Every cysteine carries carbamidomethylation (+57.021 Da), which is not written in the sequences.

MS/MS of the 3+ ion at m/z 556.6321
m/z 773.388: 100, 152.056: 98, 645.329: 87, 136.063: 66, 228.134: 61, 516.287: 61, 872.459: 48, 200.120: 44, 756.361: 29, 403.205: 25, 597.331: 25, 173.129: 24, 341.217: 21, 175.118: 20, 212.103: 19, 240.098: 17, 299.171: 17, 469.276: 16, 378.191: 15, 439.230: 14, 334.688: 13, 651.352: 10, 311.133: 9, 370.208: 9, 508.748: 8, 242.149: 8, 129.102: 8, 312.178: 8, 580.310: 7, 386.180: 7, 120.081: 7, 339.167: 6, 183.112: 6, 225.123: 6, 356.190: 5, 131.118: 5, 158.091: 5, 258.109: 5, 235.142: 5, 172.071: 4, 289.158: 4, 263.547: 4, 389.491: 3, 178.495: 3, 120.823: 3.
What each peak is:
- y1-NH3, 158.091
- y1, 175.118
- b2, 228.134
- int. QE-H2O, 240.098
- int. QL, 242.149
- int. QE, 258.109
- y2, 289.158
- int. AQV, 299.171
- b3, 341.217
- int. QVQ, 356.190
- int. QLQ, 370.208
- y6-H2O++, 378.191
- y3-NH3, 386.180
- y3, 403.205
- b4, 469.276
- y4, 516.287
- b5-NH3, 580.310
- b5, 597.331
- y5, 645.329
- y6-NH3, 756.361
- y6, 773.388
- y7, 872.459
Leading candidate: VQLQQAQVQELNNR, 99%
Mods: none
Chemical formula: C69H118N24O24
Precursor mass error: -0.4 ppm
Bonds covered: 11 of 13
Species: Homo sapiens
Measured neutral mass: 1666.874 Da
Order not shown by the fragments: V1-Q2, A6-Q7

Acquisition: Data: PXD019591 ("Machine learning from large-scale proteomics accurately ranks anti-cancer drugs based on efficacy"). Sample source (organism): Homo sapiens. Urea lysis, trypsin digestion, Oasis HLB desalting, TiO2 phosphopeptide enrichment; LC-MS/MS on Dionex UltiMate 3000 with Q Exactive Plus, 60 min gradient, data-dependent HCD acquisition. Sample conditions: material: cancer cell line. Proteolysis: trypsin. Spectra were acquired on Q Exactive Plus.